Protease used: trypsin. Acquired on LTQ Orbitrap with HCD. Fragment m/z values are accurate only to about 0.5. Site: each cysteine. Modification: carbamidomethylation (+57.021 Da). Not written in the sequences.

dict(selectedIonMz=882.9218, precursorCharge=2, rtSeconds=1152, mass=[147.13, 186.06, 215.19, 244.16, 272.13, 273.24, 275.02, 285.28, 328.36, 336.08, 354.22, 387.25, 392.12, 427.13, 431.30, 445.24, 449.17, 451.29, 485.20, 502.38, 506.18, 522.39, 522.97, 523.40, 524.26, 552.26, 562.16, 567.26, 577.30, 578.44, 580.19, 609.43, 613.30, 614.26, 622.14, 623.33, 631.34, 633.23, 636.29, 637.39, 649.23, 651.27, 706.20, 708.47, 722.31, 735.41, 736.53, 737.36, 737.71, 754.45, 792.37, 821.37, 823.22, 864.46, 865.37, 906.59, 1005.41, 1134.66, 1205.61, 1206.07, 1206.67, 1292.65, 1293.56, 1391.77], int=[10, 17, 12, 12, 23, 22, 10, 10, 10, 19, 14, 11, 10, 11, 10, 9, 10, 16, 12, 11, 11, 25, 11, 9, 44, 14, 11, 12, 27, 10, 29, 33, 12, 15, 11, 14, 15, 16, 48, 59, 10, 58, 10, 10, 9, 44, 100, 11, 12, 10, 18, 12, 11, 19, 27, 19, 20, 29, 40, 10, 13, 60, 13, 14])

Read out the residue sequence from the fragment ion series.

With a charge of 2+, the precursor at m/z 882.9218 amounts to 1763.829 Da as a neutral molecule.

Take water plus a proton (19.018) as the start and read the y series from the C-terminus:
y1 147.13: +128.11 = K/Q
y2 275.02: +127.89 = K/Q
y4 449.17: +174.15 = tentatively S + S
y5 506.18: +57.01 = G
y6 577.30: +71.12 = A
y8 792.37: +215.07 = a gap that could be K/Q + S, or N + T
y9 906.59: +114.22 = N
y10 1005.41: +98.82 = V
y11 1134.66: +129.25 = E
y12 1205.61: +70.95 = A
y13 1292.65: +87.04 = S
y14 1391.77: +99.12 = V
From the last y ion up to MH+: 373.07 = a gap, left open

From the N-terminus, the b series, with one proton (1.007) as its origin:
b2 186.06: +185.05 = a gap that could be A + N, or G + K/Q
b(n) 631.34: +445.28 = a gap, left open

Across the two ladders, b 186.06 to the complement of y 1391.77: 188.01 = a gap that could be G + M, or S + T

These singly charged ions give only part of the sequence: <gap 185.05><gap 188.01>VSAEVN<gap 215.07>AG<gap 174.15>(K/Q)(K/Q).

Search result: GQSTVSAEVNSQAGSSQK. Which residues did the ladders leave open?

GQ accounts for the 185.05 gap (calc. 185.080).
ST accounts for the 188.01 gap (calc. 188.080).
SQ accounts for the 215.07 gap (calc. 215.091).
SS accounts for the 174.15 gap (calc. 174.064).
The peptide's calculated mass is 1763.829 Da.

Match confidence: 0.99
Fragment ions: y1 at 147.13, b2 at 186.06, y2 at 275.02, y4-18 at 431.30, a5 at 445.24, y4 at 449.17, y5 at 506.18, y6 at 577.30, y6 isotope at 578.44, b7-18 at 613.30, b7-17 at 614.26, b7 at 631.34, y8 at 792.37, y9 at 906.59, y10 at 1005.41, y11 at 1134.66, y12 at 1205.61, y13 at 1292.65, y13 isotope at 1293.56, y14 at 1391.77